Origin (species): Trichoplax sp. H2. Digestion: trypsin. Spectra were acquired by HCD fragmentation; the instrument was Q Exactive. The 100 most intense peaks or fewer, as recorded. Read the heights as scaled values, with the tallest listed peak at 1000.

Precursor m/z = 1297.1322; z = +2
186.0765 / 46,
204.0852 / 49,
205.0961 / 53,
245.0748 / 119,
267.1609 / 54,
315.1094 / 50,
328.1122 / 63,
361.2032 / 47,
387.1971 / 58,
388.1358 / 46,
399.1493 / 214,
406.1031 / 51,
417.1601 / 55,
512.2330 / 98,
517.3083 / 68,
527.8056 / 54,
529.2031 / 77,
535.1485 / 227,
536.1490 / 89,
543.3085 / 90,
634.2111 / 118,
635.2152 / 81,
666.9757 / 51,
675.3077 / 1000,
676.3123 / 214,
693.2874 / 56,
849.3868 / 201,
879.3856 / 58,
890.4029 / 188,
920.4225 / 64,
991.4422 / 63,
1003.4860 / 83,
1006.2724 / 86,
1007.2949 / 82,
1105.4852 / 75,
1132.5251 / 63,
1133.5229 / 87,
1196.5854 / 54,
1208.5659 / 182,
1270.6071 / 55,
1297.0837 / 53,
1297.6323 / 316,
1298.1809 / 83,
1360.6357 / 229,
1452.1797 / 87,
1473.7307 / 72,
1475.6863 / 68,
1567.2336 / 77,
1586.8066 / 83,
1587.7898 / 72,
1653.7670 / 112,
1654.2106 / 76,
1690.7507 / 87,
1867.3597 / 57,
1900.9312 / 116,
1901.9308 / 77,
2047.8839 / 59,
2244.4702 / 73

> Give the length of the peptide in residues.
The peptide has 22 residues.

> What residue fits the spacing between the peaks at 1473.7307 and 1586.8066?
The match is leucine or isoleucine (L/I): gap 113.0759, residue mass 113.0841.

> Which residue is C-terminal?
It is lysine (K).

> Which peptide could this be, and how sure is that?
  ESEALYWQLLDLELSQPGC(cam)VDK (0.99)

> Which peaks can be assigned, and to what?
y(6) (675.3077); y(12) (1360.6357); y(6) iso1 (676.3123); b(4)-H2O (399.1493); y(8) (890.4029); y(16) (1900.9312); b(5)-H2O (512.2330); y(10) iso1 (1133.5229); y(9) (1003.4860); y(14) (1586.8066); y(16) iso1 (1901.9308); internal PGC(cam)VD (529.2031); y(13) (1473.7307); b(3)-H2O (328.1122); y(10) (1132.5251); b(7) (879.3856); b(4) (417.1601); internal PGC(cam) (315.1094); y(3) (361.2032)

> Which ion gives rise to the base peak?
Ion y(6) is the peak at m/z 675.3077: the last 6 residues (PGCVDK), charge 1+.

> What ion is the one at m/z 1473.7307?
Assignment for m/z 1473.7307: y(13), i.e. the last 13 residues (LDLELSQPGCVDK), charge 1+.

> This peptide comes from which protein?
Suppressor of forked domain-containing protein (TRIADDRAFT_59779, B3S6E7, Trichoplax adhaerens), residues 437 to 458.